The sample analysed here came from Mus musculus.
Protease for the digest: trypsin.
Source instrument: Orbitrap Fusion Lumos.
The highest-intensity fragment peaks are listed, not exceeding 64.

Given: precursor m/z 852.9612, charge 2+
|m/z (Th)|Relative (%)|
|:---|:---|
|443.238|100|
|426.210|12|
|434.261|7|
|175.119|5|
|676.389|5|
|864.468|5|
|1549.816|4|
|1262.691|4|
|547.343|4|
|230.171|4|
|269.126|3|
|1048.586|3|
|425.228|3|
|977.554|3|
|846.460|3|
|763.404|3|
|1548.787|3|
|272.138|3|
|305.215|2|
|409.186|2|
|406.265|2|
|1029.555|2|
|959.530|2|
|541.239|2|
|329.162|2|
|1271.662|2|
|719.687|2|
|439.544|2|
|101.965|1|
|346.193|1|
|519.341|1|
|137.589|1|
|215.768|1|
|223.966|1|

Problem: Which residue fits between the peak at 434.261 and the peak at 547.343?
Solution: It works out to 113.082, which fits leucine or isoleucine (L/I) (residue mass 113.084).

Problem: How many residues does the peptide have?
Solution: A total of 13 residues.

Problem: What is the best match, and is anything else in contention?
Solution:
1. [TMTpro]-ELESTIAVDPGNR: 0.99

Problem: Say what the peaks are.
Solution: y4 (443.238), y4-17 (426.210), b1 (434.261), y1 (175.119), b3 (676.389), b5 (864.468), b9 (1262.691), b2 (547.343), PGN internal (269.126), b7 (1048.586), y4-18 (425.228), b6 (977.554), b5-18 (846.460), y2-17 (272.138), tag ion (305.215), a1 (406.265), b6-18 (959.530), y5-17 (541.239), y3-17 (329.162), y12 (1271.662), a2 (519.341)